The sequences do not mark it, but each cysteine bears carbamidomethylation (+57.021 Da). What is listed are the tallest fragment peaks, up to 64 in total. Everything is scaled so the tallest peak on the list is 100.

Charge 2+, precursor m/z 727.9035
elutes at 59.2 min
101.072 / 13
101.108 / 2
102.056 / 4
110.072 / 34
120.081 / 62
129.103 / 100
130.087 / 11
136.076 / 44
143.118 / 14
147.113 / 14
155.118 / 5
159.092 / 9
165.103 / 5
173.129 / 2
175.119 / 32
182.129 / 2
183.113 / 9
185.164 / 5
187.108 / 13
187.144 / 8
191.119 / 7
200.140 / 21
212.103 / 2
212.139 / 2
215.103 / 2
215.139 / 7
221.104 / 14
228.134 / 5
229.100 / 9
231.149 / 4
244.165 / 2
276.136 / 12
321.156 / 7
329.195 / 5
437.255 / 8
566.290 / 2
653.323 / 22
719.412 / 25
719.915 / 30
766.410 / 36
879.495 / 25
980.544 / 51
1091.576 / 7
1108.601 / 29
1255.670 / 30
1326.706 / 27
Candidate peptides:
#1 KAFQTILSEVYR - 0.99
Mods: none | Calculated monoisotopic mass: 1453.7929 Da | Precursor error: -0.3 ppm | Intensity explained: 60% | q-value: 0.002 | Observed mass: 1453.792 Da | Order not fixed by the main ion series: V10-Y11
Fragment ions: 101.072 = immonium Q; 101.108 = a1; 102.056 = immonium E; 120.081 = immonium F; 136.076 = immonium Y; 175.119 = y1; 182.129 = b2-H2O; 183.113 = b2-NH3; 187.144 = internal-TI-CO; 200.140 = b2; 215.139 = internal-TI; 276.136 = internal-FQ; 321.156 = y2-NH3; 329.195 = b3-H2O; 437.255 = y3; 566.290 = y4; 653.323 = y5; 766.410 = y6; 879.495 = y7; 980.544 = y8; 1091.576 = y9-NH3; 1108.601 = y9; 1255.670 = y10; 1326.706 = y11

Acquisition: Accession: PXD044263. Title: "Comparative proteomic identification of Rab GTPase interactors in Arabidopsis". Organism(s): Arabidopsis thaliana. The study sought candidate interactors of post-Golgi Rab GTPases in Arabidopsis roots. GFP-tagged RAB-A5c, RAB-A2a and RAB-G3f were pulled down with anti-GFP beads from crosslinked microsomes, with untagged wild-type Col-0 plants as control, about three replicates per line. Interactor lists were ranked by comparing the proteomes. Recorded for this sample: strain: Col-0; material: roots; treatment: naphthyl acetic acid; dose: 5 µM; time: 3 days after treatment (17 days growth); medium: 0.3x Murashige and Skoog, 1% sucrose, liquid; extract: anti-GFP co-immunoprecipitation of crosslinked microsomes. Digestion was done with trypsin. Note that the instrument was Q Exactive.